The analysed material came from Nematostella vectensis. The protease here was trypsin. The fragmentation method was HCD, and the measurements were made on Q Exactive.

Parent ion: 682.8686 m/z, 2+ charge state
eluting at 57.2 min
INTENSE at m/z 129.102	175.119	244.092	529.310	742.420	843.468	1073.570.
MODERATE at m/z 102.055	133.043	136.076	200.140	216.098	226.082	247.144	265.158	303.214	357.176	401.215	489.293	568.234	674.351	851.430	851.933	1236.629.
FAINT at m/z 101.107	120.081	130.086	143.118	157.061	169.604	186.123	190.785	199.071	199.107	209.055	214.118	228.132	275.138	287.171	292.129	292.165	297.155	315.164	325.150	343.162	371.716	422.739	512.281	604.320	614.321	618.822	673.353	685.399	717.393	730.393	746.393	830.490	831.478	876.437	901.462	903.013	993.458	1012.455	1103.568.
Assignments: y9 at 1073.570 | GGE internal at 244.092 | y1 at 175.119 | y10 at 1236.629 | y3 at 489.293 | GGE-H2O internal at 226.082 | precursor-NH3(2+) at 674.351 | y2 at 303.214 | imm(E) at 102.055 | imm(Y) at 136.076 | GGEL internal at 357.176 | b2 at 292.165 | y6 at 830.490 | y10(2+) at 618.822 | y4 at 604.320 | a1 at 101.107 | b2-NH3 at 275.138 | b8 at 876.437 | y5 at 717.393
Top candidate: KYGGELIDWKR
Confidence in the match: 99%
Modifications: none | Monoisotopic mass: 1363.7248 Da | Precursor error: -1.6 ppm | Bond coverage: 8 of 10 | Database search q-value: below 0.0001 | From protein: Lysozyme (NEMVEDRAFT_v1g242983, A7S5E7) | Precursor neutral mass: 1363.723 Da | Order not fixed by the main ion series: G3-E5